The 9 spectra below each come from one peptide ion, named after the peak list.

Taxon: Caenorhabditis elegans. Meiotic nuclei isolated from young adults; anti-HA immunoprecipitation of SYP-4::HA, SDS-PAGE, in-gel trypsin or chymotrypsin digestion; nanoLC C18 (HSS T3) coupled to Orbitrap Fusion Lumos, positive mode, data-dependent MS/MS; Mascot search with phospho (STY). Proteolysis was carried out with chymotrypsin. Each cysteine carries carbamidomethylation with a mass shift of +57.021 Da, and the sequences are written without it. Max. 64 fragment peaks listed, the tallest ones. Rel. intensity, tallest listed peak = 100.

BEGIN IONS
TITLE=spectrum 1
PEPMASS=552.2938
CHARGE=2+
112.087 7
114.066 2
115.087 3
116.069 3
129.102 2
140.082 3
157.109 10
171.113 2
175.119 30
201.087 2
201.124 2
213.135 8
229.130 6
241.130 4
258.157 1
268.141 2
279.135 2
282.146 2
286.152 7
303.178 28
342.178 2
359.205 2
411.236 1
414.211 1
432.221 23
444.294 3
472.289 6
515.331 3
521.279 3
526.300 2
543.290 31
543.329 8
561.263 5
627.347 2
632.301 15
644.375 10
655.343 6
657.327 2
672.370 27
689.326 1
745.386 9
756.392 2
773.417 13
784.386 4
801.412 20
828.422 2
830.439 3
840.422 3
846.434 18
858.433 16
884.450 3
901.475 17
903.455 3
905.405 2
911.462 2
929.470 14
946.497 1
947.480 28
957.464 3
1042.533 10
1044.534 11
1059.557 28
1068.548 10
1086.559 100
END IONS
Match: RTTIAEEGAR (confidence 99%)
Chemical formula: C44H78N16O17; Mass error: -0.0 ppm; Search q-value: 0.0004
Matched peaks: 112.087 Imm-R-NH3, 157.109 y1-H2O, 175.119 y1, 201.087 int AE, 229.130 y2-NH3, 241.130 b2-NH3, 258.157 b2, 286.152 y3-NH3, 303.178 y3, 342.178 b3-NH3, 359.205 b3, 414.211 y4-H2O, 432.221 y4, 444.294 a4, 472.289 b4, 515.331 a5, 526.300 b5-NH3, 543.290 prec-H2O^2, 543.329 b5, 561.263 y5, 632.301 y6, 644.375 a6, 655.343 b6-NH3, 672.370 b6, 745.386 y7, 773.417 a7, 784.386 b7-NH3, 801.412 b7, 828.422 y8-H2O, 830.439 a8, 840.422 b8-H2O, 846.434 y8, 858.433 b8, 901.475 a9, 911.462 b9-H2O, 929.470 b9, 947.480 y9

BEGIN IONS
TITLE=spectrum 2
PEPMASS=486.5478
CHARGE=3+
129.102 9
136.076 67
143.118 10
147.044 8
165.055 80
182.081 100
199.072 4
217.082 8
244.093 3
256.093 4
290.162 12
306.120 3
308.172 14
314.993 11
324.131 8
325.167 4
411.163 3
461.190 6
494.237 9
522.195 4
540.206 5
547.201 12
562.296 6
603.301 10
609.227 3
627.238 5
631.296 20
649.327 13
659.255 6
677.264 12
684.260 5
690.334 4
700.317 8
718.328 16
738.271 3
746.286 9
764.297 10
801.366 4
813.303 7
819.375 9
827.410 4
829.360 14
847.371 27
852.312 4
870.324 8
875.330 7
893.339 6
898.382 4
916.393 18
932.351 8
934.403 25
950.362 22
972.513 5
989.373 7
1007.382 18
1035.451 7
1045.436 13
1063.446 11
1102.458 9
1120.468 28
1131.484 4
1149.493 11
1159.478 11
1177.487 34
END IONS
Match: GIHGEHSESEGGVY (confidence 99%)
Chemical formula: C61H88N18O24; Mass error: -0.2 ppm; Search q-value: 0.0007
Matched peaks: 136.076 Imm-Y, 143.118 a2, 182.081 y1, 199.072 int SE-H2O, 217.082 int SE, 244.093 int EGG, 290.162 b3-H2O, 306.120 int HGE-H2O, 308.172 b3, 324.131 int HGE, 411.163 int GEHS, 461.190 int HGEH, 494.237 b5, 603.301 a6, 631.296 b6, 690.334 a7, 700.317 b7-H2O, 718.328 b7, 819.375 a8, 829.360 b8-H2O, 847.371 b8, 916.393 b9-H2O, 934.403 b9, 1035.451 a10, 1045.436 b10-H2O, 1063.446 b10, 1102.458 b11-H2O, 1120.468 b11, 1149.493 a12, 1159.478 b12-H2O, 1177.487 b12

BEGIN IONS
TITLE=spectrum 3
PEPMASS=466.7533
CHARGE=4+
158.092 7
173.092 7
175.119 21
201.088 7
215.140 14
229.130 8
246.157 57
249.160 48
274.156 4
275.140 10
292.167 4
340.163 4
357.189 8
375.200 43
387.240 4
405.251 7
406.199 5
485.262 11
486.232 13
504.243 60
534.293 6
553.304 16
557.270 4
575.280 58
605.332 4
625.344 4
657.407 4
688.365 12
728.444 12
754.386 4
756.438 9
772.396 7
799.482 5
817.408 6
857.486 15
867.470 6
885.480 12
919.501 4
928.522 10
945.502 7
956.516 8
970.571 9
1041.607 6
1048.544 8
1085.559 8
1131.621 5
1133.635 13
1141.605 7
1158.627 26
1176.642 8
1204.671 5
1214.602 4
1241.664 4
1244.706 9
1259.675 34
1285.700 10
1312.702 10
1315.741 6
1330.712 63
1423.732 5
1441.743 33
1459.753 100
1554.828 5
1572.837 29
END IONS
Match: KYLEATGRKEIAEEAR (confidence 99%)
Chemical formula: C80H134N24O27; Mass error: -0.5 ppm; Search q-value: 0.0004
Matched peaks: 158.092 y1-NH3, 173.092 int AT, 175.119 y1, 201.088 int EA, 229.130 y2-NH3, 246.157 y2, 274.156 b2-H2O, 275.140 b2-NH3, 292.167 b2, 357.189 y3-H2O, 375.200 y3, 387.240 b3-H2O, 405.251 b3, 406.199 int YLE, 486.232 y4-H2O, 504.243 y4, 534.293 b4, 557.270 y5-H2O, 575.280 y5, 605.332 b5, 688.365 y6, 817.408 y7, 919.501 b8, 945.502 y8, 1141.605 y10-NH3, 1158.627 y10, 1176.642 b10, 1241.664 y11-H2O, 1259.675 y11, 1312.702 y12-H2O, 1330.712 y12, 1441.743 y13-H2O, 1459.753 y13, 1554.828 y14-H2O, 1572.837 y14

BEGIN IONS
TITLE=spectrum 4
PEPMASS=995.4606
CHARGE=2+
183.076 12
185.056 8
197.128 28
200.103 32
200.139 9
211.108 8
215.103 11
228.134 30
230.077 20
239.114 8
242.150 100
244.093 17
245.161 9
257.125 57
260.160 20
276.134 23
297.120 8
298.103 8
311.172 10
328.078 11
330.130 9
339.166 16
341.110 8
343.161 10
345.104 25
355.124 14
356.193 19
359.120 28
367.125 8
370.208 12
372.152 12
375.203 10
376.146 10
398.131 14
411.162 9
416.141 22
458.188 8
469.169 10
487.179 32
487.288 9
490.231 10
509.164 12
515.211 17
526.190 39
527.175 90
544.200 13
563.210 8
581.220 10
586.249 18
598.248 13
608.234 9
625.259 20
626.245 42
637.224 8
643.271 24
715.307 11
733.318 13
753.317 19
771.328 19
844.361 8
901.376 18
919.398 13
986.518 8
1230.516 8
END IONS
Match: QADNDVQFVDDQQVGAQL (confidence 90%)
Chemical formula: C83H128N24O33; Mass error: -0.5 ppm; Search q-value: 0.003
Matched peaks: 183.076 b2-NH3, 200.103 b2, 228.134 int VGA, 242.150 y2-H2O, 257.125 int GAQ, 260.160 y2, 297.120 b3-H2O, 298.103 b3-NH3, 330.130 int VDD, 343.161 int DVQ, 345.104 int DND, 356.193 int QQV, 359.120 int DDQ, 370.208 y4-H2O, 372.152 int DQQ, 375.203 int VQF, 411.162 b4-H2O, 416.141 int ADND, 458.188 int VDDQ, 487.179 int DDQQ, 487.288 y5, 490.231 int DVQF, 526.190 b5-H2O, 527.175 b5-NH3, 544.200 b5, 625.259 b6-H2O, 626.245 b6-NH3, 643.271 b6, 753.317 b7-H2O, 771.328 b7, 901.376 b8-NH3

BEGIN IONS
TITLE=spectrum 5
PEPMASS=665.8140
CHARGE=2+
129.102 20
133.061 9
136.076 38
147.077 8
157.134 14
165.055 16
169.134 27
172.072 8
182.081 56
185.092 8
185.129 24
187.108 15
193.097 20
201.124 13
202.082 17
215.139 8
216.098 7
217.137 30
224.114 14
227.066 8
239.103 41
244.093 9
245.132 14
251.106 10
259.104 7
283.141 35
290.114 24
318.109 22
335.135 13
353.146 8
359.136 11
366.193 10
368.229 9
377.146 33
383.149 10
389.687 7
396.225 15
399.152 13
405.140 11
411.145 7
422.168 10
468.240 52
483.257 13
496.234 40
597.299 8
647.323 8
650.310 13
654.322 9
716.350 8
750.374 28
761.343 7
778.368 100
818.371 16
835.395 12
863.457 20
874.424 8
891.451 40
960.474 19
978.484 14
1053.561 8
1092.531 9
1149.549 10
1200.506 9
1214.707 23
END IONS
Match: IMNHPGQISNGY (confidence 99%)
Chemical formula: C57H87N17O18S; Mass error: -0.1 ppm; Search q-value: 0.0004
Matched peaks: 136.076 Imm-Y, 172.072 int NG, 182.081 y1, 201.124 int IS, 202.082 int SN, 217.137 a2, 239.103 y2, 245.132 b2, 259.104 int SNG, 283.141 int PGQ, 335.135 y3-H2O, 353.146 y3, 383.149 int MNH, 389.687 b7^2, 396.225 int PGQI, 422.168 y4-H2O, 468.240 a4, 483.257 int PGQIS, 496.234 b4, 597.299 int PGQISN, 650.310 b6, 750.374 a7, 761.343 b7-NH3, 778.368 b7, 818.371 y8-NH3, 835.395 y8, 863.457 a8, 874.424 b8-NH3, 891.451 b8, 960.474 b9-H2O, 978.484 b9, 1092.531 b10, 1149.549 b11, 1200.506 y11-NH3

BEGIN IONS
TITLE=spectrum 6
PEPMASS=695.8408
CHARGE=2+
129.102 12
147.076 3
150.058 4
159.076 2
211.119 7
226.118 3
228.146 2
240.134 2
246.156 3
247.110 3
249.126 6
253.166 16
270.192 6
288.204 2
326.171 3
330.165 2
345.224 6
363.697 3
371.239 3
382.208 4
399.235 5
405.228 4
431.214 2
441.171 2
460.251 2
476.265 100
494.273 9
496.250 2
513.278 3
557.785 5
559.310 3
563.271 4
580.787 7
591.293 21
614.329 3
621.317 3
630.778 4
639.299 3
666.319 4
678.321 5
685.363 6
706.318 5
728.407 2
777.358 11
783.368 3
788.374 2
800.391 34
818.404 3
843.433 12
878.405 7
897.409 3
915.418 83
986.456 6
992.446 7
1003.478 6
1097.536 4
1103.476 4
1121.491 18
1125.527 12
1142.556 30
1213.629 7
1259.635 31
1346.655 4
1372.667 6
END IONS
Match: LRENTADDARVM (confidence 99%)
Chemical formula: C55H95N19O21S; Mass error: -0.0 ppm; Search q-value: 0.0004
Matched peaks: 150.058 y1, 228.146 int AR, 249.126 y2, 253.166 b2-NH3, 270.192 b2, 371.239 a3, 382.208 b3-NH3, 399.235 b3, 405.228 y3, 476.265 y4, 496.250 b4-NH3, 513.278 b4, 563.271 b10-NH3^2, 591.293 y5, 614.329 b5, 621.317 b11^2, 639.299 y11^2, 685.363 b6, 706.318 y6, 777.358 y7, 783.368 b7-NH3, 800.391 b7, 878.405 y8, 897.409 b8-H2O, 915.418 b8, 986.456 b9, 992.446 y9, 1103.476 y10-H2O, 1121.491 y10, 1125.527 b10-NH3, 1142.556 b10

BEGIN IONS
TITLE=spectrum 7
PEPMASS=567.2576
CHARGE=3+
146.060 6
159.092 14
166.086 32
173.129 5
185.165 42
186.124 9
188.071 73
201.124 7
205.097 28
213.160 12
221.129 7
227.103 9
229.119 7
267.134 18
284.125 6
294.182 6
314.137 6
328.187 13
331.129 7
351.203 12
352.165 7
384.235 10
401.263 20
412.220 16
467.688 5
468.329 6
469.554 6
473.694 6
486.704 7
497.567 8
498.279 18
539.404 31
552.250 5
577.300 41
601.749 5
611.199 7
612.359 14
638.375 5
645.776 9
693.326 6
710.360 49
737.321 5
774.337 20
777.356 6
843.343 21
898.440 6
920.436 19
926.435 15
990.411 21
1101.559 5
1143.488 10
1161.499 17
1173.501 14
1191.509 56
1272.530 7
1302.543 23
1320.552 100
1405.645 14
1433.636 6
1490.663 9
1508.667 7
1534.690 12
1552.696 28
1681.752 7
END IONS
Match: LNRNPDSEIGGEITF + a calcium ion in place of two protons (+37.947 Da) (site open) (confidence 90%)
Matched peaks: 166.086 y1, 267.134 y2, 384.235 b3, 498.279 b4, 693.326 b6-NH3, 710.360 b6, 774.337 y7, 898.440 a8, 926.435 b8, 990.411 y9, 1302.543 b12-H2O, 1320.552 b12, 1405.645 a13, 1433.636 b13, 1534.690 b14

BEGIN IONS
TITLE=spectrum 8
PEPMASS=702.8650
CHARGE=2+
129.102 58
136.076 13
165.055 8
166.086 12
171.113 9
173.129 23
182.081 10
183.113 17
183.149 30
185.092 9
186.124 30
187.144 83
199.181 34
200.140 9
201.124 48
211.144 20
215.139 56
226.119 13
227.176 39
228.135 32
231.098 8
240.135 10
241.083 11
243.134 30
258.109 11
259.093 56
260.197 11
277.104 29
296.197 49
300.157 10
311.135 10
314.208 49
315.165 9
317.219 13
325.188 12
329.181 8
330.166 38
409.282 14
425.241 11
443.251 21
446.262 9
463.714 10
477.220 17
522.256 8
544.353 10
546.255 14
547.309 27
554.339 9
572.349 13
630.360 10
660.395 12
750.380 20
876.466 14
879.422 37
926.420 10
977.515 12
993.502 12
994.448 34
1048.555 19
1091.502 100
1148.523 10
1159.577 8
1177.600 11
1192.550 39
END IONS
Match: GAVEATSEITEGKL (confidence 90%)
Chemical formula: C59H101N15O24; Mass error: +0.8 ppm; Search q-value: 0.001
Matched peaks: 200.140 a3, 228.135 b3, 260.197 y2, 317.219 y3, 446.262 y4, 547.309 y5, 660.395 y6, 876.466 y8, 977.515 y9, 1048.555 y10, 1159.577 y11-H2O, 1177.600 y11

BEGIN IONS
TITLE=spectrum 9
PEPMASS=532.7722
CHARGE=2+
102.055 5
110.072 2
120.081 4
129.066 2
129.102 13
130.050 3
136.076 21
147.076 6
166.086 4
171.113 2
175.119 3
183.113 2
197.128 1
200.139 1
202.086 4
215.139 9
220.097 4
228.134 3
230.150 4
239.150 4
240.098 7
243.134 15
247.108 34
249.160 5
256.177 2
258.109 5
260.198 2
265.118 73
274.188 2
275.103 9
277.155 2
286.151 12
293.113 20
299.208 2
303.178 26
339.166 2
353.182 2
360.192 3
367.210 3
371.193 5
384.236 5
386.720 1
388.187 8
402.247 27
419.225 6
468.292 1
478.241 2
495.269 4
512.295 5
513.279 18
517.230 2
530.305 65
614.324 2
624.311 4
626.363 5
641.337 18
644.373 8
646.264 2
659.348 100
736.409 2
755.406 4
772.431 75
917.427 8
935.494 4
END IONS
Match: EYLEQVRQ (confidence 99%)
Chemical formula: C46H73N13O16; Mass error: +0.0 ppm; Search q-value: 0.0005
Matched peaks: 102.055 a1, 129.066 y1-H2O, 130.050 y1-NH3, 136.076 Imm-Y, 147.076 y1, 200.139 int QV-CO, 215.139 int LE-CO, 228.134 int QV, 240.098 int EQ-H2O, 243.134 int LE, 249.160 int YL-CO, 256.177 int VR, 258.109 int EQ, 265.118 a2, 275.103 b2-H2O, 277.155 int YL, 286.151 y2-NH3, 293.113 b2, 303.178 y2, 353.182 int LEQ-H2O, 371.193 int LEQ, 384.236 y3-H2O, 386.720 y6^2, 388.187 b3-H2O, 402.247 y3, 512.295 y4-H2O, 513.279 y4-NH3, 517.230 b4-H2O, 530.305 y4, 641.337 y5-H2O, 659.348 y5, 755.406 y6-NH3, 772.431 y6, 935.494 y7